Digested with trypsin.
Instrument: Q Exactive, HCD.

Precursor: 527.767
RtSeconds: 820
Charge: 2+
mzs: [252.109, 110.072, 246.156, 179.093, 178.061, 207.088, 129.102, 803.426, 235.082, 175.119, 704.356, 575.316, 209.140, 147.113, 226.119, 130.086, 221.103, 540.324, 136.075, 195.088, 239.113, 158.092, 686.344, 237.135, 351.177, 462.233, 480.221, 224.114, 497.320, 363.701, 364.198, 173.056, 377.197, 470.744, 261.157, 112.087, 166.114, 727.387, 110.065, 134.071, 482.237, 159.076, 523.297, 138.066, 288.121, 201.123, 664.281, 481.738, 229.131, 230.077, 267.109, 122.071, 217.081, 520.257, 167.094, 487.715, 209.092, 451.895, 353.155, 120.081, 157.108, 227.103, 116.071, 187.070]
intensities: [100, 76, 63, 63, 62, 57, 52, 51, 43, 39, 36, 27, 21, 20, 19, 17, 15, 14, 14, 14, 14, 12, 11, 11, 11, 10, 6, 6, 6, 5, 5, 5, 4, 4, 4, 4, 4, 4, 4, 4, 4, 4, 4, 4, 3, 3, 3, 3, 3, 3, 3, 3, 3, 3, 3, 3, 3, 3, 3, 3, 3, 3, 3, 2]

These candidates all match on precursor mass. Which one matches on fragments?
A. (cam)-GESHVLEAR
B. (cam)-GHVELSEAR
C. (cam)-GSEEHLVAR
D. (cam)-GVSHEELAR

(cam)-GHVELSEAR (B). Matched b and y ions by option: 3 for A, 10 for B, 3 for C and 3 for D.

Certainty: very likely
Marked peaks:
H immonium	110.07
R-NH3 immonium	112.09
y1-H2O	157.11
y1-NH3	158.09
y1	175.12
LS internal	201.12
HV-CO internal	209.14
SE internal	217.08
a2	224.11
y2-NH3	229.13
HV internal	237.14
y2	246.16
b2	252.11
SEA internal	288.12
b3	351.18
y4	462.23
y8²⁺	470.74
b4	480.22
y5	575.32
y6-H2O	686.34
y6	704.36
y7	803.43